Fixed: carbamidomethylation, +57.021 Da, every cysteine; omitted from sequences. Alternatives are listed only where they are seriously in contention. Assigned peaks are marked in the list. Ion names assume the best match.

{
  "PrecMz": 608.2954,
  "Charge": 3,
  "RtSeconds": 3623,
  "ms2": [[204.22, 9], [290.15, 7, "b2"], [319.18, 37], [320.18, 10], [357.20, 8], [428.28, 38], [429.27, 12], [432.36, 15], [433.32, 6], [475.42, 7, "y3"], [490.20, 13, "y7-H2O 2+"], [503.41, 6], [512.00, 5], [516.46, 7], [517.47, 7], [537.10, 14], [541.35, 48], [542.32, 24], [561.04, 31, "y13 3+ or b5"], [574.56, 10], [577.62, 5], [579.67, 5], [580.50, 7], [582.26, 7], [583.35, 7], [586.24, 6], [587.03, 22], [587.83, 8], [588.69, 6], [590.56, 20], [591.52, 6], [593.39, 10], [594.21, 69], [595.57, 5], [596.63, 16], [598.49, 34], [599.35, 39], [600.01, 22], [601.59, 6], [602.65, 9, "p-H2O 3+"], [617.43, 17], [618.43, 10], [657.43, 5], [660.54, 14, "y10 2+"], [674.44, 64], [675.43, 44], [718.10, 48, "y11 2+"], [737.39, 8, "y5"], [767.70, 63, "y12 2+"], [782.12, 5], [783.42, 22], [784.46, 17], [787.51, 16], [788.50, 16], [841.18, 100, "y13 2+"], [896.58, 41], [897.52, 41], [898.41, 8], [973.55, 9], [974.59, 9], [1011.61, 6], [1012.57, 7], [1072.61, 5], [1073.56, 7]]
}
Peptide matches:
* (carb)-VFVDGHQLFDFYHR [50%]
* something unlisted [50%]

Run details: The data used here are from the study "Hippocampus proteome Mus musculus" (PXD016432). Sample from Mus musculus. The proteins were cleaved with trypsin. Peptides were fragmented with CID and the spectra were recorded on Orbitrap Fusion ETD. Fragment tolerance: 0.5 m/z.